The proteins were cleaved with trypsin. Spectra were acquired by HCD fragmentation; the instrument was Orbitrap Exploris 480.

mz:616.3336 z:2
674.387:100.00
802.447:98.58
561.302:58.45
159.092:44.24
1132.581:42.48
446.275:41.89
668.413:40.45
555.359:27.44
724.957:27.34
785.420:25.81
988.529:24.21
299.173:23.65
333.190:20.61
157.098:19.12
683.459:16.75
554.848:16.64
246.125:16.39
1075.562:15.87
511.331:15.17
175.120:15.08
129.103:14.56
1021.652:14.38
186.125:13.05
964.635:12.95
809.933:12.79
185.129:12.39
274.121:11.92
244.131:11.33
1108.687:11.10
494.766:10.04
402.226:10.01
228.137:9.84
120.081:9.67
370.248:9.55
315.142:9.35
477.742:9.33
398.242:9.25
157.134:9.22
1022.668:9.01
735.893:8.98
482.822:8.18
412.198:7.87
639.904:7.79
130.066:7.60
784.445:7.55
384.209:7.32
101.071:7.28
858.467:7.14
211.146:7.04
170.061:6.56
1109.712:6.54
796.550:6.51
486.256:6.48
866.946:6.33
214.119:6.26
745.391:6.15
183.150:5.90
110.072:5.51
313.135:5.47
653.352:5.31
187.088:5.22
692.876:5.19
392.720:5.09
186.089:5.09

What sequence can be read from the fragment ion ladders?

The precursor's neutral mass is 1230.653 Da, given m/z 616.3336 and charge 2+.

We read the y series from the C-terminus, starting from water plus a proton (19.018):
y1 175.120: +156.102 = R
y3 333.190: +158.070 = tentatively A + S, or G + T, order unknown
y4 446.275: +113.085 = L/I
y5 561.302: +115.027 = D
y6 674.387: +113.085 = L/I
y7 802.447: +128.060 = Q
y8 988.529: +186.082 = W
y9 1075.562: +87.033 = S
y10 1132.581: +57.019 = G
The gap from the last y ion to the whole peptide (MH+) is 99.08, which corresponds to V

b series from the N-terminal end, starting value H+ (1.007):
b? 157.098: +156.091 = tentatively R, or G + V, order unknown
b? 244.131: +87.033 = S

Together the steps give VGSWQLDL[158.070]R, with each open stretch written as its mass. Mass does not tell L from I, so L stands for either.

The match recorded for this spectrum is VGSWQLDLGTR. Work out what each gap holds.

Gap 158.070 -> GT (158.069)
Whole peptide: calculated 1230.636 Da, measured 1230.653.

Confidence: 90%
Annotation: 674.39 is y6, 802.45 is y7, 561.30 is y5, 159.09 is imm W, 1132.58 is y10, 446.28 is y4, 785.42 is y7-NH3, 988.53 is y8, 333.19 is y3, 157.10 is b2, 246.13 is internal SW-CO, 1075.56 is y9, 175.12 is y1, 129.10 is a2, 274.12 is internal SW, 244.13 is b3, 494.77 is y8²⁺, 412.20 is b4-H2O, 101.07 is imm Q, 486.26 is y8-NH3²⁺, 392.72 is y7-H2O²⁺
Further peaks fit a co-eluting peptide: LANVIGGLSGPAIKPVALR, charge 3, m/z 616.05; its peaks: 185.13 is b2, 299.17 is b3, 398.24 is b4, 511.33 is b5, 683.46 is y6, 796.55 is y7, 964.64 is y9, 1021.65 is y10, 1108.69 is y11